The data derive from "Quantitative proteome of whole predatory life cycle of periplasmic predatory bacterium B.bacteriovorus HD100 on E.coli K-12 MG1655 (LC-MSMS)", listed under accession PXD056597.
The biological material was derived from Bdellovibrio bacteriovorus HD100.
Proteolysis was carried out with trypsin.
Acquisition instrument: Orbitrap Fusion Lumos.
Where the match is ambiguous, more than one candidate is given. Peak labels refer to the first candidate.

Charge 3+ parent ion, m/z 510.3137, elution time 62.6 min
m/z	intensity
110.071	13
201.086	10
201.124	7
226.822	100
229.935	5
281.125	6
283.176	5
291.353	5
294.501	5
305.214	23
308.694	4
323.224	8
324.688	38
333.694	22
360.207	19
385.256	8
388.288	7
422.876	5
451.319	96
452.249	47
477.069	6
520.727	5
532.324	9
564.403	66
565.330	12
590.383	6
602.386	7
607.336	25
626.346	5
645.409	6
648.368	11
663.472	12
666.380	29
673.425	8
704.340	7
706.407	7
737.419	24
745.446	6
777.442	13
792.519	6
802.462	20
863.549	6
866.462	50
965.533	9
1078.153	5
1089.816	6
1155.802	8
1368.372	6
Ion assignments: y1 = 451.319, y2 = 564.403, y3 = 663.472, y4 = 792.519, y5 = 863.549, b1 = 452.249, b2 = 565.330, b3 = 666.380, b4 = 737.419, b5 = 866.462, b6 = 965.533, b3-CH4SO = 602.386, b3-H2O = 648.368, b5-CH4SO = 802.462, int(AE) = 201.086, whole tag = 305.214
Best hit: [TMTpro]-M[Oxidation]ITAEVIK[TMTpro] (confident)
Modifications: a TMTpro tag on the N-terminus, oxidation on M1 and a TMTpro tag on K8
Formula: C56[13C]14H123N11[15N]4O19S
Monoisotopic mass: 1527.9191 Da
Precursor mass error: +0.1 ppm
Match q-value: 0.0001
Protein match: UDP-3-O-acylglucosamine N-acyltransferase (lpxD, Q6MPA8)
Residues: 8-15
Species: Bdellovibrio bacteriovorus